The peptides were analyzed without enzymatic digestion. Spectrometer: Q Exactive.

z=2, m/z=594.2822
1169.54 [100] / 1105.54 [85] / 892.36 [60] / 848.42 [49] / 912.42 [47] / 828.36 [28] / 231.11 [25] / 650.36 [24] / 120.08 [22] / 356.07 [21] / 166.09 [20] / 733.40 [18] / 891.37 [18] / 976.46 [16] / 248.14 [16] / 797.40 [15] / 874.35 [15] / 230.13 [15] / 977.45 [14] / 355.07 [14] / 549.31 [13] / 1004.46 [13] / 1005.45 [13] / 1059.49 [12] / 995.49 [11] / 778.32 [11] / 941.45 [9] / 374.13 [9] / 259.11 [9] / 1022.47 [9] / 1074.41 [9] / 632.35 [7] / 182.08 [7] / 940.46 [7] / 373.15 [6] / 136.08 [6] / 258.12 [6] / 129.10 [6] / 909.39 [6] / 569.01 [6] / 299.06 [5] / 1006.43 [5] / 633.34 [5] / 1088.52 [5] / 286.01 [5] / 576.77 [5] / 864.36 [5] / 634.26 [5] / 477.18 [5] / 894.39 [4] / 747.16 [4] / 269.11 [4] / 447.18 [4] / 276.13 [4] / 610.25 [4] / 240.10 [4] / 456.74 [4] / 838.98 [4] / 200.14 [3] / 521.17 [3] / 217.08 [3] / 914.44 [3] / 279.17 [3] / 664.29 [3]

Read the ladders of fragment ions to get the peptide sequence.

The 2+ precursor ion, m/z 594.2822, has neutral mass 1186.550 Da.

Take water plus a proton (19.018) as the start and read the y series from the C-terminus:
y1 166.09: +147.07 = F
y2 279.17: +113.08 = L/I
y4 549.31: +270.14 = a gap that could be N + R
y5 650.36: +101.05 = T
y6 797.40: +147.04 = M(+15.99)
y7 912.42: +115.02 = D
y8 1059.49: +147.07 = F
Remaining mass between the last y ion and MH+: 128.07 = Q

b-ion ladder, read starting at the N-terminus, from a single proton (1.007):
b2 276.13: +275.12 = a gap that could be F + Q, or K + M(+15.99)
b? 909.39: +633.26 = residues not identified by this step
b? 1022.47: +113.08 = L/I
The whole peptide (MH+ - H2O) lies 147.08 above the last b ion, matching F

Partial sequence: QFDM(ox)T{270.14}LF. Each L may be isoleucine.

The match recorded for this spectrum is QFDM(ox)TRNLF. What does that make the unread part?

270.14 Da is RN, whose residues add up to 270.144.
Calculated mass 1186.544 Da; observed 1186.550 Da.

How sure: 99%
Assigned peaks: 166.09 y1+ | 248.14 a2+ | 258.12 b2-H2O+ | 259.11 b2-NH3+ | 276.13 b2+ | 279.17 y2+ | 373.15 b3-H2O+ | 374.13 b3-NH3+ | 521.17 b4-NH3+ | 549.31 y4+ | 632.35 y5-H2O+ | 633.34 y5-NH3+ | 650.36 y5+ | 733.40 y6-CH4SO+ | 778.32 b6-NH3+ | 797.40 y6+ | 848.42 y7-CH4SO+ | 891.37 b7-H2O+ | 892.36 b7-NH3+ | 909.39 b7+ | 912.42 y7+ | 995.49 y8-CH4SO+ | 1004.46 b8-H2O+ | 1005.45 b8-NH3+ | 1022.47 b8+ | 1059.49 y8+